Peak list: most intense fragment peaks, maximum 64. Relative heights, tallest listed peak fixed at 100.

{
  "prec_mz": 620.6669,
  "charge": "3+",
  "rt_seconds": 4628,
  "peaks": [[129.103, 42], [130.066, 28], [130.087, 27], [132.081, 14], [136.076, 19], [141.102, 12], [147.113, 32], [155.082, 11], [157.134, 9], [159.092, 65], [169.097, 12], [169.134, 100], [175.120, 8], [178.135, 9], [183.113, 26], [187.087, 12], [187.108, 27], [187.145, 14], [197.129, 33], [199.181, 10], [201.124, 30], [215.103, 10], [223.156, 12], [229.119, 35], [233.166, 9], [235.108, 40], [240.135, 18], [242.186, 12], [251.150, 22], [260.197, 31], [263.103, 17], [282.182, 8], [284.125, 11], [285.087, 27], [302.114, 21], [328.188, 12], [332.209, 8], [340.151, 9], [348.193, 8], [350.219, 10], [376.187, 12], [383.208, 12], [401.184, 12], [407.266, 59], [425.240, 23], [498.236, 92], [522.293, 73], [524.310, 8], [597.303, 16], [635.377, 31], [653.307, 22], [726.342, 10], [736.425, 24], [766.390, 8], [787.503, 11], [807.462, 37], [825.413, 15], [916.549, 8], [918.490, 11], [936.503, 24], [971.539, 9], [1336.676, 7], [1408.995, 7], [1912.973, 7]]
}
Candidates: {"LDVPVWDVEATLN(deam)FLK": "almost certain, 99%"}
PTMs: deamidation on N13
Molecular formula: C88H134N18O26
Theoretical neutral mass: 1858.9717 Da
Mass error: +3.9 ppm
Bond coverage: 13 of 15
Protein match: Sulfhydryl oxidase 1 (QSOX1, O00391)
Residues: 517-532
Species: Homo sapiens
Precursor neutral mass: 1858.979 Da
Ion assignments: {"129.103": "y1-H2O", "130.087": "y1-NH3", "147.113": "y1", "159.092": "imm. W", "201.124": "a2", "229.119": "b2", "242.186": "y2-H2O", "260.197": "y2", "328.188": "b3", "376.187": "internal LN(deam)F", "383.208": "internal PVW", "401.184": "internal VWD", "407.266": "y3", "425.240": "b4", "498.236": "internal PVWD", "522.293": "y4", "524.310": "b5", "597.303": "internal PVWDV", "635.377": "y5", "726.342": "internal PVWDVE", "736.425": "y6", "807.462": "y7", "825.413": "b7", "918.490": "y8-H2O", "936.503": "y8", "1336.676": "y11"}

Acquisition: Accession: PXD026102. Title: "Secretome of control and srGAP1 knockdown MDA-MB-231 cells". The biological material was derived from Homo sapiens. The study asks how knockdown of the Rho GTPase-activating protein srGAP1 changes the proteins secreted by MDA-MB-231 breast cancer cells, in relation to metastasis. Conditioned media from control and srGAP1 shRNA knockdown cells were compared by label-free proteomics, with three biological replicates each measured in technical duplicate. Recorded for this sample: strain: MDA-MB-231; material: conditioned medium (secretome); health: breast cancer; time: 48 h conditioning. Digestion protease: trypsin. Instrument | Q Exactive HF.